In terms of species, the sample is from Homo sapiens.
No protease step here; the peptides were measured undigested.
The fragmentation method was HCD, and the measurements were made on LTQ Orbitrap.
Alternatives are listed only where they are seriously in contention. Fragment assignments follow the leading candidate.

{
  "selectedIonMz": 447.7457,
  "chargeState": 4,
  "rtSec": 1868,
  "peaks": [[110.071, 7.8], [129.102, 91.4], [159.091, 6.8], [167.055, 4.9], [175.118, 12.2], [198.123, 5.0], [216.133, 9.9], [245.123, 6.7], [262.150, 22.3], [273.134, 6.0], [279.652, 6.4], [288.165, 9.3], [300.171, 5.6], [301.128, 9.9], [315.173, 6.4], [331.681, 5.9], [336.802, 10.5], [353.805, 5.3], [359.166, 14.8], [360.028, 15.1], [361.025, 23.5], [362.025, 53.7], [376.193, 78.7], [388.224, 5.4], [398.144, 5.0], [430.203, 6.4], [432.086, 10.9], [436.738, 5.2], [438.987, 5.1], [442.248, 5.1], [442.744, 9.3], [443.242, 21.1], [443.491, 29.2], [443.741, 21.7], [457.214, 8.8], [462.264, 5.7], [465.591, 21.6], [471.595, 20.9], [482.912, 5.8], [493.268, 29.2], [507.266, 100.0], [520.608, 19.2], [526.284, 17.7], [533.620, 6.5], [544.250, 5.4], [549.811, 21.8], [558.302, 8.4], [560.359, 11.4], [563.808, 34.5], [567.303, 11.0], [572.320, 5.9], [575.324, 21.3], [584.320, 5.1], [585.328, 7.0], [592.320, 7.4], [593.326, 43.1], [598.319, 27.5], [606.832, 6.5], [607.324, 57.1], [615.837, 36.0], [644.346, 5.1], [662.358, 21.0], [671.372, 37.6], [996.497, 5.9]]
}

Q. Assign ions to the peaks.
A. 507.266 b8++, 376.193 y3, 607.324 b10++, 671.372 b11++, 563.808 b9++, 443.491 prec-NH3++++, 598.319 b10-H2O++, 262.150 y2, 443.741 y8-H2O++, 575.324 y5, 662.358 y6, 471.595 b12+++, 359.166 y3-NH3, 175.118 y1, 216.133 internal SK, 442.744 b7++, 288.165 y5++, 558.302 y5-NH3, 159.091 Imm-W, 245.123 y2-NH3, 430.203 y4-NH3, 279.652 y5-NH3++, 996.497 b8-NH3, 331.681 y6++, 300.171 b5++, 388.224 y7++, 644.346 y6-H2O, 198.123 internal SK-H2O

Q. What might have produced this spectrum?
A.
- ATNRRVWELSKANSR, 0.99

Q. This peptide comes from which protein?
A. Antithrombin-III (SERPINC1, P01008), residues 75 to 89.

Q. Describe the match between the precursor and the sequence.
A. Calculated m/z: 447.7460; error: -0.8 ppm.

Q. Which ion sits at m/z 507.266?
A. m/z 507.266 = b8++; the first 8 residues (ATNRRVWE), charge 2+.